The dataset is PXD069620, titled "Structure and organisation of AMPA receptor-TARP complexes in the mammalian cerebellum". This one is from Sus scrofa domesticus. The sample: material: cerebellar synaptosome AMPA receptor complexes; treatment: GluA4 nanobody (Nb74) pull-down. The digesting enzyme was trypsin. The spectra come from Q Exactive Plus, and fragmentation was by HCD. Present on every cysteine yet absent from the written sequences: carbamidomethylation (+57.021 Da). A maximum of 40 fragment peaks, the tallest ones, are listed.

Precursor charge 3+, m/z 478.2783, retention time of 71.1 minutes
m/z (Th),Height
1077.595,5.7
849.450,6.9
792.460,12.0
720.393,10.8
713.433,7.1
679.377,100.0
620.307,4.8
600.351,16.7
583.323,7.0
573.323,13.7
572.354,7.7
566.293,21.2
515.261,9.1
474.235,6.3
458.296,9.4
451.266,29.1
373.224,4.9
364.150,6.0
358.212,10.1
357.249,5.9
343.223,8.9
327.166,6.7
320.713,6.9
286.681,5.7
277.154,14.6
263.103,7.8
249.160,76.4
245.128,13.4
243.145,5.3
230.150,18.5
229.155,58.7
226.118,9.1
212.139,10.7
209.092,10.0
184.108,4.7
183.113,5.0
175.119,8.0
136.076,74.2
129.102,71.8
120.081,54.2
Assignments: 229.155: y2, 357.249: y3, 458.296: y4, 573.323: y5, 720.393: y6, 1077.595: y9, 600.351: b5, 713.433: b6, 583.323: b5-NH3, 572.354: a5, 358.212: PFI internal, 364.150: FDT internal, 373.224: KPF internal, 620.307: PFIFD internal, 120.081: imm(F)
Candidates, best first:
  LNKPFIFDTKPL: 99%
Formula: C70H109N15O17
Specificity: one end was not made by the enzyme
Stretches of unproven order: L1-K3, P4-F5, P11-L12